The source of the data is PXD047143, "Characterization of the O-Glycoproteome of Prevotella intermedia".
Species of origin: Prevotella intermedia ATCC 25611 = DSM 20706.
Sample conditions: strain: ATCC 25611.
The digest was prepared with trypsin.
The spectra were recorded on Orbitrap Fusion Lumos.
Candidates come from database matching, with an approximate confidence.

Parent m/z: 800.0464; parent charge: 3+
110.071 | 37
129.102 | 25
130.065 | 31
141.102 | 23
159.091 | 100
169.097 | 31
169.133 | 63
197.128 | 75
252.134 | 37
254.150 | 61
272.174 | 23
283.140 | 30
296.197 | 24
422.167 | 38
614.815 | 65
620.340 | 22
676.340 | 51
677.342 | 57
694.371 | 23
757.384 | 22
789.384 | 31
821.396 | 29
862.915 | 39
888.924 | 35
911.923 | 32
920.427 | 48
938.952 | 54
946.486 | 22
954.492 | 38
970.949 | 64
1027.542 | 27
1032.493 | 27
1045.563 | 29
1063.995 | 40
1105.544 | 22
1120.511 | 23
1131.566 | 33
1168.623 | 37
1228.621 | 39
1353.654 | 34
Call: GTLWTN(+0.98)FSHTFGNLHYM(+15.99)VGAK
Confidence: 0.85
Modified residues: deamidation on N6 and oxidation on M17; Calculated mass: 2397.1212 Da; Mass error: -1.6 ppm; Matched intensity: 47%; Bond coverage: 9 of 20; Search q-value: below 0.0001; Measured neutral mass: 2397.117 Da
Annotated peaks:
m/z 110.071: immonium H
m/z 129.102: y1-H2O
m/z 159.091: immonium W
m/z 254.150: b3-H2O
m/z 620.340: y6-CH4SO
m/z 677.342: y12++
m/z 789.384: b14++
m/z 821.396: b7
m/z 862.915: y15++
m/z 911.923: y16-NH3++
m/z 920.427: y16++
m/z 938.952: y17-CH4SO++
m/z 970.949: y17++
m/z 1063.995: y18++
m/z 1105.544: y10
m/z 1120.511: y19++
m/z 1353.654: y12